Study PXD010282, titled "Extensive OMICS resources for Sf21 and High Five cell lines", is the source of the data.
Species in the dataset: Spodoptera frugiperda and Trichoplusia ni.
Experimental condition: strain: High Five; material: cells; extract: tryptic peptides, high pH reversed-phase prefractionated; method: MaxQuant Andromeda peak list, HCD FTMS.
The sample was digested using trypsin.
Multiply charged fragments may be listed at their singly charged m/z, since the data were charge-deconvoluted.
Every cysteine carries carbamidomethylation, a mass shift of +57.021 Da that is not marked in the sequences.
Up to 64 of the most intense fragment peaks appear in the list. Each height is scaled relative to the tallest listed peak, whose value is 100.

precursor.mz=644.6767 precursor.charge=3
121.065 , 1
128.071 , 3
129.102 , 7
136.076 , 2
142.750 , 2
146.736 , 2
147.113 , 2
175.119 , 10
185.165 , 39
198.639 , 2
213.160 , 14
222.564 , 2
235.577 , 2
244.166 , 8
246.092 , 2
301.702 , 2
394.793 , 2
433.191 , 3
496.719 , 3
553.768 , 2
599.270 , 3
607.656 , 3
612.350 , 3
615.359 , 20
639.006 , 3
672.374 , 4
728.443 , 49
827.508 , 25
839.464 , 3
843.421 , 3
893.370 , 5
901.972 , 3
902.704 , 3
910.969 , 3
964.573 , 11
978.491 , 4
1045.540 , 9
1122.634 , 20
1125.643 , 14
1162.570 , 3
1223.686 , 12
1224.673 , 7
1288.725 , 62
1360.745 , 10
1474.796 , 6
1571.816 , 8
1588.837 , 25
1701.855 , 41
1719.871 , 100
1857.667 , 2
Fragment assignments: y1 = 175.12, y5 = 615.36, y6 = 728.44, y7 = 827.51, y8 = 964.57, y10 = 1122.63, y11 = 1223.69, y11++ = 612.35, y12 = 1360.75, y13 = 1474.80, y14 = 1588.84, y15 = 1719.87, b2 = 213.16, y12-NH3++ = 672.37, y14-NH3 = 1571.82, y15-H2O = 1701.86, a2 = 185.17, prec-NH3+++ = 639.01, internal MN = 246.09
Proposed peptide: LVMNNHTGTHVLNNVLR [confident]
Modifications: none
Chemical formula: C82H138N28O24S
Theoretical neutral mass: 1931.0159 Da
Explained intensity: 70%
Backbone bonds with an ion: 11 of 16
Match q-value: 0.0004
Neutral mass: 1931.008 Da
Stretches of unproven order: L1-V2, G8-T9, N13-L16